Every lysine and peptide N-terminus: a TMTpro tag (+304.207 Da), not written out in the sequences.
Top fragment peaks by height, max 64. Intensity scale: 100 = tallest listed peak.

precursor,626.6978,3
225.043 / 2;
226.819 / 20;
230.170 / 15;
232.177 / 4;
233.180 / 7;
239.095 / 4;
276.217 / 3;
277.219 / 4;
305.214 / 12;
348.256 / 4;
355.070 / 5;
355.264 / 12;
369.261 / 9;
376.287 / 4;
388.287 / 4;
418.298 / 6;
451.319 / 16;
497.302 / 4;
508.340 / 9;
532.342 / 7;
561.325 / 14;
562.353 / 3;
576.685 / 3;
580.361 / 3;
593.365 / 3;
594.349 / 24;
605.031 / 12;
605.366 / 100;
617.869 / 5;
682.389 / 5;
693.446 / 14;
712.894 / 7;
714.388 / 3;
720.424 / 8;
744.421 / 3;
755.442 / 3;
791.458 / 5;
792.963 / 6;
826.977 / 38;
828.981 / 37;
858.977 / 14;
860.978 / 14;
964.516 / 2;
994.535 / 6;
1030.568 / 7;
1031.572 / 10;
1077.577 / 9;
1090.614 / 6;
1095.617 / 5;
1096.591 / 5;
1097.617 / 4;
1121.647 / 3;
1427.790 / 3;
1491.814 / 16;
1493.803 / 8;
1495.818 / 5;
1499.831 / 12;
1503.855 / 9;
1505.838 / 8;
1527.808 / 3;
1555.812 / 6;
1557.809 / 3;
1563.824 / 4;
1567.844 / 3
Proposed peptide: KM(ox)GEDLEK (fairly confident)
PTMs: oxidation on M2 | Molecular formula: C63[13C]21H143N13[15N]6O25S | Calculated mass: 1877.0750 Da | Precursor error: -1.8 ppm | Cleavages seen: 5 of 7 | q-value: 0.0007 | From protein: OmpH protein (ompH, Q6MMX8) | Organism: Bdellovibrio bacteriovorus | Order not shown by the fragments: G3-D5
Annotation: [(451.319, "y1 +K"), (580.361, "y2 +E"), (693.446, "y3 +L"), (994.535, "y6 +GED"), (369.261, "b1(2+) +K"), (714.388, "b7(2+)"), (562.353, "y2-H2O"), (1077.577, "y7-CH4SO"), (1121.647, "b5-CH4SO"), (605.366, "precursor-CH4SO(3+)"), (305.214, "whole tag")]

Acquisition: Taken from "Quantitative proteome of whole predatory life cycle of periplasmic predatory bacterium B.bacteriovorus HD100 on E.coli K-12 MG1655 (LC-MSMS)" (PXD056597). The sample analysed here came from Bdellovibrio bacteriovorus HD100. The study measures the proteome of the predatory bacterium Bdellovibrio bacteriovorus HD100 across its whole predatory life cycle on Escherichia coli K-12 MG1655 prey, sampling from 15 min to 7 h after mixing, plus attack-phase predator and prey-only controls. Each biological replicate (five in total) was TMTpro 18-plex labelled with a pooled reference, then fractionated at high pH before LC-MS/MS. Experimental condition: strain: HD100 and K-12 MG1655; material: cell pellet; genotype: wild type; medium: Ca/HEPES buffer. The enzyme used for digestion was trypsin. Note that the instrument was Orbitrap Fusion Lumos.